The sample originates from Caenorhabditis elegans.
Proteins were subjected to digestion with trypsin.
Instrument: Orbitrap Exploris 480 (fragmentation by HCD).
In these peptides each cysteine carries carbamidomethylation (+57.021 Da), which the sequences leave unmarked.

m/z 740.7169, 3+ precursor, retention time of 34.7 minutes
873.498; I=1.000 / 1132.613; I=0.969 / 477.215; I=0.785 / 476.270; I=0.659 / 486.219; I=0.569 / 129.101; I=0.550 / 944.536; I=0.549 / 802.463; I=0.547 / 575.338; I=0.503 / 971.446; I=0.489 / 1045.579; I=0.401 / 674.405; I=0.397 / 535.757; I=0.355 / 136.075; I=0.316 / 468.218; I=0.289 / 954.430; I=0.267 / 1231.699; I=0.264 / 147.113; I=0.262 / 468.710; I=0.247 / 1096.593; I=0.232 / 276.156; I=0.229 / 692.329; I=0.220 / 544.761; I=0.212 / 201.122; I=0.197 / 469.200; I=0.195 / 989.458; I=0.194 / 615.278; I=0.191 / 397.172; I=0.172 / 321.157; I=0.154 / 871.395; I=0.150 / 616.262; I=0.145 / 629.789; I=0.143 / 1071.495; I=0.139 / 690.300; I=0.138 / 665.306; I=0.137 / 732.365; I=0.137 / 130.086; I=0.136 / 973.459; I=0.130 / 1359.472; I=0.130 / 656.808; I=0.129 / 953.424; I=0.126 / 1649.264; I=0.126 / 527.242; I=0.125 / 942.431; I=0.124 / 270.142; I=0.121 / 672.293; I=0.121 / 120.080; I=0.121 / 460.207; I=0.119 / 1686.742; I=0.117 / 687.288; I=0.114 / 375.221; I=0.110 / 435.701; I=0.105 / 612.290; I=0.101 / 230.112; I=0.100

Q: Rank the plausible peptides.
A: QTTTSNGPTTVSTAAQVVTVEK (99%)

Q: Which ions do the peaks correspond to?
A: 147.113 is y1 | 276.156 is y2 | 375.221 is y3 | 476.270 is y4 | 575.338 is y5 | 674.405 is y6 | 802.463 is y7 | 873.498 is y8 | 944.536 is y9 | 1045.579 is y10 | 1132.613 is y11 | 230.112 is b2 | 690.300 is b7 | 989.458 is b10 | 129.101 is y1-H2O | 130.086 is y1-NH3 | 615.278 is b6-H2O | 672.293 is b7-H2O | 971.446 is b10-H2O | 1071.495 is b11-NH3 | 201.122 is int TV

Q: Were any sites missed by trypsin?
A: None.

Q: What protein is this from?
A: Guanyl-specific ribonuclease pgl-3 (pgl-3, G5EBV6), residues 459 to 480.

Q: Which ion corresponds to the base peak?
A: m/z 873.498 is assigned as y8, that is, the last 8 residues (AQVVTVEK), charge 1+.